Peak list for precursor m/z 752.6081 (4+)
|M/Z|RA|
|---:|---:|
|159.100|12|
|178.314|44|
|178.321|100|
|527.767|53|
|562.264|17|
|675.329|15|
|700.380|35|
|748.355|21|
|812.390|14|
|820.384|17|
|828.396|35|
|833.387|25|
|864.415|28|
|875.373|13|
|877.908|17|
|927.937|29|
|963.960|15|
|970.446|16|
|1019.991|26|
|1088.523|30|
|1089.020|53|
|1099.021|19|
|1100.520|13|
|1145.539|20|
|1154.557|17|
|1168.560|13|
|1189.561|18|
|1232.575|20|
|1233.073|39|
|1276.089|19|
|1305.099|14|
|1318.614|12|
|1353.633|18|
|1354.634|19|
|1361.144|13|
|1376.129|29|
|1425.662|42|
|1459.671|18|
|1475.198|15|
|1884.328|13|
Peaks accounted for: z1 +R at 159.100; z8 at 833.387; z9 +H at 970.446; z16++ at 828.396; z21++ at 1099.021; c6 at 675.329; c7 +H at 812.390; c12 at 1353.633; c15++ +AQS at 820.384; c17++ +NT at 927.937; c19++ +LA at 1019.991; c20++ +H at 1088.523; c21++ +N at 1145.539; c23++ +SS at 1232.575; c24++ +S at 1276.089; c26++ +GL at 1361.144; c27++ +E at 1425.662; precursor-NH3++++ at 748.355; c20++ 13C at 1089.020; c23++ 13C at 1233.073; c12 13C at 1354.634
Best candidate: LQDTAEHLNDQAAQSNTLAHNSSSGLER - very likely, 90%
Molecular formula: C121H195N41O49; Calculated mass: 3006.4027 Da; Residues the ladder does not order: L1-E6, L8-A12, A13-S15, N16-T17, L18-A19, G25-L26

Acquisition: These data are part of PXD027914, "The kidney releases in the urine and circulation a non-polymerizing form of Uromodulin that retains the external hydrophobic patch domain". Sample conditions: organism: Homo sapiens; method: Orbitrap Fusion Lumos, trypsin digest, EThcD. Protease: trypsin. Fragmentation: EThcD.